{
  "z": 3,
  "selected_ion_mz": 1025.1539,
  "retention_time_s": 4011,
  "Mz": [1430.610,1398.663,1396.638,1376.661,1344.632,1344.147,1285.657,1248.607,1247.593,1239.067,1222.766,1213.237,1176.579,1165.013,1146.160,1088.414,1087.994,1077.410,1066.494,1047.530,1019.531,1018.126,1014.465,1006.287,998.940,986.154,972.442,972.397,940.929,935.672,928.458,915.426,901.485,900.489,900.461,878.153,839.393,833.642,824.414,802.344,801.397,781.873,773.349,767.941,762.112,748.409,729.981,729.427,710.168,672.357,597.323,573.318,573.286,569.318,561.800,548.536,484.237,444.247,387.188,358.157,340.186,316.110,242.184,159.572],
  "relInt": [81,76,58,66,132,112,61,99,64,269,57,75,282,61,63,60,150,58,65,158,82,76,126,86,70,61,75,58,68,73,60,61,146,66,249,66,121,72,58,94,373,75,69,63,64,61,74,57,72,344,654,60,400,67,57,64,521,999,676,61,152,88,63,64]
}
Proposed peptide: [Carbamidomethyl]-SLEPLPSSGPDFGGLGEEAEFVEVEPEAK
Probability: 0.75
Fragment matches: LEP internal 340.186 | b3 387.188 | y4 444.247 | b4 484.237 | y5 573.286 | b5 597.323 | y6 672.357 | y14-NH3 2+ 773.349 | y14 2+ 781.873 | y7 801.397 | y8 900.461 | y9 1047.530 | y20-NH3 2+ 1066.494 | y10 1176.579 | y24 2+ 1239.067 | y11 1247.593 | y26 2+ 1344.147 | y12 1376.661 | b14 1398.663

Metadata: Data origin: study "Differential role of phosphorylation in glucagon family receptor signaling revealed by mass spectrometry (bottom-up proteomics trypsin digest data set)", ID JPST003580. Taxonomy: Homo sapiens. The sample: strain: FreeStyle 293-F; material: cells; treatment: biotinylated GCGR agonist; dose: 1 µM; time: 10 min. Cleaved with trypsin.